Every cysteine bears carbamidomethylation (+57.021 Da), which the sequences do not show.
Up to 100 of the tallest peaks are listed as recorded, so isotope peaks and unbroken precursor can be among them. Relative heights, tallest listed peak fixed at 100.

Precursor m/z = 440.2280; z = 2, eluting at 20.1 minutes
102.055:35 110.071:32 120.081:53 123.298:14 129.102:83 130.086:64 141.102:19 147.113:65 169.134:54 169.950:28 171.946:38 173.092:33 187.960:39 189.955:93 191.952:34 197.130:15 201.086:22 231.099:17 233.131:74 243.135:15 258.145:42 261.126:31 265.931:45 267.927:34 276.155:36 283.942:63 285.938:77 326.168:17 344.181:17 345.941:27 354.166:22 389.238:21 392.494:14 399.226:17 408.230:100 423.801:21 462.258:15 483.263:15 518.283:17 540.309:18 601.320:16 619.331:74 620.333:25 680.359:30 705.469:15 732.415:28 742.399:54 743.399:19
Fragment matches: 147.113 = y1 | 276.155 = y2 | 389.238 = y3 | 518.283 = y4 | 619.331 = y5 | 732.415 = y6 | 261.126 = b2 | 129.102 = y1-18 | 130.086 = y1-17 | 258.145 = y2-18 | 601.320 = y5-18 | 197.130 = b2-64 | 233.131 = a2 | 408.230 = parent-64(2+) | 344.181 = int. LTE | 102.055 = imm(E) | 620.333 = y5 13C
Peptide: M[Oxidation]LTELEK - 98%
PTMs: oxidation on M1; Elemental formula: C37H66N8O14S; Theoretical neutral mass: 878.4419 Da; Error: -0.5 ppm; Share of listed intensity explained: 43%; Bonds covered: 6 of 6; Order not fixed by the main ion series: none

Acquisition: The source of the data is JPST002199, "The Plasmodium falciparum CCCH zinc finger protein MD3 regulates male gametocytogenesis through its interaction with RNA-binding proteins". Peptides were produced with trypsin as the protease. Fragmented using HCD.